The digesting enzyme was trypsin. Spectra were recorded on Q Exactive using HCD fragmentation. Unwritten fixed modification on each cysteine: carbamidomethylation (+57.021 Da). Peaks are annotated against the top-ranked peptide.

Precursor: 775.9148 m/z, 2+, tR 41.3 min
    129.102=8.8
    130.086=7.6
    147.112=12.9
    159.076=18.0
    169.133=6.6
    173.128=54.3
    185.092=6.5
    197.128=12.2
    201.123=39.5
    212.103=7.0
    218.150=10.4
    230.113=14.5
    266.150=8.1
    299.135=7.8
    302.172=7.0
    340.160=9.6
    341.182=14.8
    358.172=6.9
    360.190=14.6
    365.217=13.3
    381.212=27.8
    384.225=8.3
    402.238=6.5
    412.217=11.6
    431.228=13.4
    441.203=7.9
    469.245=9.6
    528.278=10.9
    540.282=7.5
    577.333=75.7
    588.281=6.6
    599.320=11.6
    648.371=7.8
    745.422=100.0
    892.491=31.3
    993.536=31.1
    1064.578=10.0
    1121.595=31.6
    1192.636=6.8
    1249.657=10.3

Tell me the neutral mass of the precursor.
In daltons, 1549.815, from (m/z − 1.00728) × 2.

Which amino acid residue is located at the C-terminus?
Lysine (K).

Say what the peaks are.
147.112 y1, 218.150 y2, 381.212 y3, 577.333 y5, 648.371 y6, 745.422 y7, 892.491 y8, 993.536 y9, 1064.578 y10, 1121.595 y11, 1192.636 y12, 1249.657 y13, 201.123 b2, 302.172 b3, 129.102 y1-H2O, 130.086 y1-NH3, 341.182 b4-H2O, 412.217 b5-H2O, 469.245 b6-H2O, 540.282 b7-H2O, 173.128 a2, 159.076 int. TG, 169.133 int. PV-CO, 197.128 int. PV, 212.103 int. TGA-H2O, 230.113 int. TGA, 266.150 int. PAP, 360.190 int. PVY, 365.217 int. PAPV, 431.228 int. APVY, 528.278 int. PAPVY, 599.320 int. PAPVYA

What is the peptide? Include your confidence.
SLTGAGATFPAPVYAK
Posterior probability: 99%

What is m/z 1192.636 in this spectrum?
The signal at m/z 1192.636 corresponds to y12, namely the last 12 residues (AGATFPAPVYAK), charge 1+.